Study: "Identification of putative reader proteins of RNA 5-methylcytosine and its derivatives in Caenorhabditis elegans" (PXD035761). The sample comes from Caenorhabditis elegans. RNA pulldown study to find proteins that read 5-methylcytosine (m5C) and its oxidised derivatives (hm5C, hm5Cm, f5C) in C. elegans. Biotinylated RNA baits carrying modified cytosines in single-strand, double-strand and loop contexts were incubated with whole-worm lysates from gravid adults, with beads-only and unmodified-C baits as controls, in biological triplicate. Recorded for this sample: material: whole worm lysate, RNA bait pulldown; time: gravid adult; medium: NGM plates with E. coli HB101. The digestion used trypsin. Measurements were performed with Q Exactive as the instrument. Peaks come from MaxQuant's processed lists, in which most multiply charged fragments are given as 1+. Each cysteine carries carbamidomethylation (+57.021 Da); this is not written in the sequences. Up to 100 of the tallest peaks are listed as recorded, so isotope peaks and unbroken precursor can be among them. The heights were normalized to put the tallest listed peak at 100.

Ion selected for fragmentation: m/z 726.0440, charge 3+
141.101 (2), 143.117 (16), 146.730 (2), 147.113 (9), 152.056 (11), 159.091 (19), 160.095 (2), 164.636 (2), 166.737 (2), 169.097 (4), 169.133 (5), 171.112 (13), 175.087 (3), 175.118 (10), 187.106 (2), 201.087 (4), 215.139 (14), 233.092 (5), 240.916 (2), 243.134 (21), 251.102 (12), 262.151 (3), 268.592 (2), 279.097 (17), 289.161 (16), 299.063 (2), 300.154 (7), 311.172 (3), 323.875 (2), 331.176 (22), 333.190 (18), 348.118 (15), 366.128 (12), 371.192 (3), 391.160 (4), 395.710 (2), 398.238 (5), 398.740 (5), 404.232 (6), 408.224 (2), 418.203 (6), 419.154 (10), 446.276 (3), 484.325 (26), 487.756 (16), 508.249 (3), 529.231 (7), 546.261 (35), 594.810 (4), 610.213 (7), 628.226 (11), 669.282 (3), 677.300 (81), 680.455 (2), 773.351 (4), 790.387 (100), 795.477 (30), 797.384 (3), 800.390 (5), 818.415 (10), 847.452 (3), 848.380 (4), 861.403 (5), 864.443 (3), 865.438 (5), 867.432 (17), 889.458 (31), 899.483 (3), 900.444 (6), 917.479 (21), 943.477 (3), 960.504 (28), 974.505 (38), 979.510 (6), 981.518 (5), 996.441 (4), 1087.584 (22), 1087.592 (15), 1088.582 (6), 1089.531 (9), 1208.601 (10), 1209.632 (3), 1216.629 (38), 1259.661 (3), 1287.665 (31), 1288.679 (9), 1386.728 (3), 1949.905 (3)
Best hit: ELQHPNVVGLEAVIMQENR [confident]
Modifications: none | Elemental formula: C93H154N28O30S | Calculated mass: 2175.1106 Da | Intensity explained: 60% | Bond coverage: 15 of 18 | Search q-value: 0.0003 | Organism: Caenorhabditis elegans | Measured neutral mass: 2175.110 Da | Stretches of unproven order: E1-L2, P5-V7
Peak identities: {"790.39": "y6", "677.30": "y5", "1216.63": "b11", "974.51": "b9", "546.26": "y4", "1287.67": "b12", "889.46": "y7", "960.50": "y8", "243.13": "b2", "917.48": "b8", "487.76": "b9++", "143.12": "int(GL-CO)", "289.16": "y2", "1087.59": "b10", "215.14": "a2", "171.11": "int(GL)", "175.12": "y1", "818.42": "b7", "1288.68": "b12 M+1", "1089.53": "y9", "300.15": "int(GLE)", "529.23": "y4-NH3", "418.20": "y3", "900.44": "b8-NH3", "201.09": "int(EA)", "773.35": "y6-NH3", "899.48": "b8-H2O", "371.19": "b3", "508.25": "b4", "1386.73": "b13", "311.17": "int(PNV)", "943.48": "y8-NH3"}